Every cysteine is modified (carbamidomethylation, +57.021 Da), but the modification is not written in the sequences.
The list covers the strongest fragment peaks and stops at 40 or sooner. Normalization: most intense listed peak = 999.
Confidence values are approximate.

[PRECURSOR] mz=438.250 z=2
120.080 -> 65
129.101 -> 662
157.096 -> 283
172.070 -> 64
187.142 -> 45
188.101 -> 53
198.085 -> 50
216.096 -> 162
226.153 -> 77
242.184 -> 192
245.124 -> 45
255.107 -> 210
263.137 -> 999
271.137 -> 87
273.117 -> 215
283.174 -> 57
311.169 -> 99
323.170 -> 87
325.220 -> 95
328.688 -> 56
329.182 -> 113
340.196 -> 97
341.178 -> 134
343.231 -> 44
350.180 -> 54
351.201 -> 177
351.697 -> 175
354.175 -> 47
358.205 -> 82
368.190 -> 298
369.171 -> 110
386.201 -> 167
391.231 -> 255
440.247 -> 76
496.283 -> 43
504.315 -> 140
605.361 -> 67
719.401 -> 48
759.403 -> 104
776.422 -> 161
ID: VGNTLKPF (confident)
PTMs: none; Chemical formula: C41H66N10O11; Protein: Transmembrane domain-containing protein TMIGD3 (TMIGD3, P0DMS9); Order not shown by the fragments: P7-F8
Marked peaks:
120.080 imm F
129.101 a2
157.096 b2
172.070 internal GN
188.101 internal NT-CO
198.085 internal NT-H2O
216.096 internal NT
226.153 internal KP
242.184 internal LK
245.124 y2-H2O
255.107 internal GNT-H2O
263.137 y2
271.137 b3
273.117 internal GNT
311.169 internal NTL-H2O
325.220 internal TLK-H2O
329.182 internal NTL
343.231 internal TLK
351.201 y6-H2O++
354.175 b4-H2O
386.201 internal GNTL
391.231 y3
504.315 y4
605.361 y5
719.401 y6
759.403 y7-NH3
776.422 y7

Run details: Organism: Homo sapiens. The peptide ions were fragmented by HCD.